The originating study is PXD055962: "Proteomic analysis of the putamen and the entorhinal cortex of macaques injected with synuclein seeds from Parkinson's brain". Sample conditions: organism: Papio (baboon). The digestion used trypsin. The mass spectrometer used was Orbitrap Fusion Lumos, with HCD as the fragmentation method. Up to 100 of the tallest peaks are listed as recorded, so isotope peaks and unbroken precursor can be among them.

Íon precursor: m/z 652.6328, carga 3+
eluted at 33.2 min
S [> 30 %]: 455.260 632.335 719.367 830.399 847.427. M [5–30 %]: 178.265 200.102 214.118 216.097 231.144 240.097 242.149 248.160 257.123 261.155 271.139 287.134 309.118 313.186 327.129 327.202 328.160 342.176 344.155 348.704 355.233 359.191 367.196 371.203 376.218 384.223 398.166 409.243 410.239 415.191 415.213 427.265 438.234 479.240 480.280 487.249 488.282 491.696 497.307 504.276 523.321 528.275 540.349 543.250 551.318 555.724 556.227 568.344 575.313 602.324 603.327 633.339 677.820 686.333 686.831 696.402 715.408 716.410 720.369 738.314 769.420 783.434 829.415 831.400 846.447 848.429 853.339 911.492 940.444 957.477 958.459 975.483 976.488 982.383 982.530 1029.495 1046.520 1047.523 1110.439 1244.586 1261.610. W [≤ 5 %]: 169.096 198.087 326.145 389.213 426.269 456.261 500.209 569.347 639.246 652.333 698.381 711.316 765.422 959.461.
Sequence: M[Oxidation]SM[Oxidation]KEVDEQMLNVQNK
Posterior probability: 99%
Modified residues: oxidation on M1 and oxidation on M3
Elemental formula: C78H134N22O30S3
Monoisotopic mass: 1954.8798 Da
Precursor error: -1.7 ppm
Fragment ions:
* 261.155 = y2 +NK
* 389.213 = y3 +Q
* 488.282 = y4 +V
* 602.324 = y5 +N
* 715.408 = y6 +L
* 846.447 = y7 +M
* 639.246 = b5
* 738.314 = b6 +V
* 853.339 = b7 +D
* 982.383 = b8 +E
* 491.696 = b8++
* 1110.439 = b9 +Q
* 555.724 = b9++
* 371.203 = y3-H2O
* 698.381 = y6-NH3
* 829.415 = y7-NH3
* 415.213 = y7-NH3++
* 957.477 = y8-NH3
* 479.240 = y8-NH3++
* 556.227 = b9++ isotope
* 603.327 = y5 isotope
* 716.410 = y6 isotope
Another precursor seems to contribute: AAAQLLQSQAQQSGAQQTK [z=3] - b3 214.118, y2 248.160, b4 342.176, y3 376.218, b5 455.260, y4 504.276, b6 568.344, y5 575.313, y6 632.335, b7 696.402, y7 719.367, b8 783.434, y8 847.427, b9 911.492, y9 975.483, b10 982.530, y10 1046.520, y12 1261.610